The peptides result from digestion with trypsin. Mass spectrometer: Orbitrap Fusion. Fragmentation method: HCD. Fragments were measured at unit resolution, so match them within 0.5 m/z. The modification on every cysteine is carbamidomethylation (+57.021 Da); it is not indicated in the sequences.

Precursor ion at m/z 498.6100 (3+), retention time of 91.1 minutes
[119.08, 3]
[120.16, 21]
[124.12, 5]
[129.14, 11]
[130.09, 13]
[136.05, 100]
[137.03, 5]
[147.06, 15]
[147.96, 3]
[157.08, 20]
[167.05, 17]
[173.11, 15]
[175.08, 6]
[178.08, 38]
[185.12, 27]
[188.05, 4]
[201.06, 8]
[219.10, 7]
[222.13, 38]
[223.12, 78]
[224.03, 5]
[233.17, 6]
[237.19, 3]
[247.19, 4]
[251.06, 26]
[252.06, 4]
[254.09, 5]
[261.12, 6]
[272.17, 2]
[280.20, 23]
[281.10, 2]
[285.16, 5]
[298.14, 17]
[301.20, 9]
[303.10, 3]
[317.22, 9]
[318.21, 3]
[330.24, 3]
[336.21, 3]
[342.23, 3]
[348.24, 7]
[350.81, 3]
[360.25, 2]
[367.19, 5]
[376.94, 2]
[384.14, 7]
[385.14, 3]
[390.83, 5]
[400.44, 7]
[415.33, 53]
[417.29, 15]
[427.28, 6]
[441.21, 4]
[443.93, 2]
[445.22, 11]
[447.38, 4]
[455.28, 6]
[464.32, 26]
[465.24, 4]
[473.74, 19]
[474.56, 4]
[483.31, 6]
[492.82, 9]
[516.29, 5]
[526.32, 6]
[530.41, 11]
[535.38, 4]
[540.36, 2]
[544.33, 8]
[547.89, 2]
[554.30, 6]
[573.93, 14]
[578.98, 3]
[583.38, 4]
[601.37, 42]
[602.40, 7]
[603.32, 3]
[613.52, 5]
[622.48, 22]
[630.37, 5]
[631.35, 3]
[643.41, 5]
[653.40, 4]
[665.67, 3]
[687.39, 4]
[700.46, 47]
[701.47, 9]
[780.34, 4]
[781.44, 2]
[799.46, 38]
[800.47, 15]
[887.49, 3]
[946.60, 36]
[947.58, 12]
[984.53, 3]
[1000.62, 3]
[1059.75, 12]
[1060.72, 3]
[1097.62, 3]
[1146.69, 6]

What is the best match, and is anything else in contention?
YSPSLFVVHFGIK [99%]

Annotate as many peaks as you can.
147.06: y1
317.22: y3
464.32: y4
601.37: y5
301.20: y5²⁺
700.46: y6
350.81: y6²⁺
799.46: y7
400.44: y7²⁺
946.60: y8
473.74: y8²⁺
1059.75: y9
530.41: y9²⁺
1146.69: y10
573.93: y10²⁺
622.48: y11²⁺
415.33: y11³⁺
251.06: b2
129.14: y1-H2O
130.09: y1-NH3
583.38: y5-H2O
417.29: b4-H2O
223.12: a2
492.82: prec-H2O³⁺
120.16: imm. F
136.05: imm. Y
465.24: y4 13C
602.40: y5 13C
701.47: y6 13C
800.47: y7 13C
947.58: y8 13C
1060.72: y9 13C

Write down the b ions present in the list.
b2.

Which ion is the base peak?
m/z 136.05 is identified as imm. Y, representing the immonium ion of tyrosine.

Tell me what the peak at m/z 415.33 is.
The signal at m/z 415.33 corresponds to y11³⁺, namely the last 11 residues (PSLFVVHFGIK), charge 3+.